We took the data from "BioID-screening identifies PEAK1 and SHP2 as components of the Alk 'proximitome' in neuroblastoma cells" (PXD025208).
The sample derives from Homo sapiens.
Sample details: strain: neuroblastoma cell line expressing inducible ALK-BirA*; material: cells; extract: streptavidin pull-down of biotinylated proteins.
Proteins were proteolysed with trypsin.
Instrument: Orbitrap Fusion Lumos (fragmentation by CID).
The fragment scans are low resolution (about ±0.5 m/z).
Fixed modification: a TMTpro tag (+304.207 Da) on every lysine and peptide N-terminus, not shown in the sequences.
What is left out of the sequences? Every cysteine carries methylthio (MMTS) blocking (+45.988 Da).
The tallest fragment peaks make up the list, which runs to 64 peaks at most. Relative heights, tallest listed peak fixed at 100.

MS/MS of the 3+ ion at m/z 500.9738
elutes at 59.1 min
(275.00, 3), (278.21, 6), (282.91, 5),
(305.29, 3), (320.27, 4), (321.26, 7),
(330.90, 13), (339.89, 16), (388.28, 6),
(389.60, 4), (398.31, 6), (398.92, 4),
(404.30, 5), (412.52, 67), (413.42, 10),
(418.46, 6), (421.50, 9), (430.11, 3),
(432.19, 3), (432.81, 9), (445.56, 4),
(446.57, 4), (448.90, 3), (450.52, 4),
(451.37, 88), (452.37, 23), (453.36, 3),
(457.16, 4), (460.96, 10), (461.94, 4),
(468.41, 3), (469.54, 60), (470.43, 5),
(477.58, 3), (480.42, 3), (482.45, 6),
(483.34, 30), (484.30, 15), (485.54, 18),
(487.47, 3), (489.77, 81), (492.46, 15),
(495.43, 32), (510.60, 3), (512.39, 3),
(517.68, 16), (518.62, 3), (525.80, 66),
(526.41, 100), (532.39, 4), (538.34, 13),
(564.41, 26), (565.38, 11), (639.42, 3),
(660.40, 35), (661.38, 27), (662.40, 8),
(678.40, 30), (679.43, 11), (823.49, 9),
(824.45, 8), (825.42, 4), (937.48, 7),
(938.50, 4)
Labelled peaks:
451.37	y1
564.41	y2
678.40	y3
339.89	y3++
421.50	y4++
485.54	y5++
418.46	b1
532.39	b2
660.40	b3
823.49	b4
412.52	b4++
937.48	b5
469.54	b5++
525.80	b6++
330.90	b3++ or y3-H2O++
452.37	y1 isotope
565.38	y2 isotope
679.43	y3 isotope
938.50	b5 isotope
First choice: INQYNLK 99%
Mods: only the fixed ones
Monoisotopic mass: 1499.8957 Da
Explained intensity: 50%
Protein match: TBC1 domain family member 8 (TBC1D8, O95759)
Neutral mass: 1499.900 Da
Stretches of unproven order: none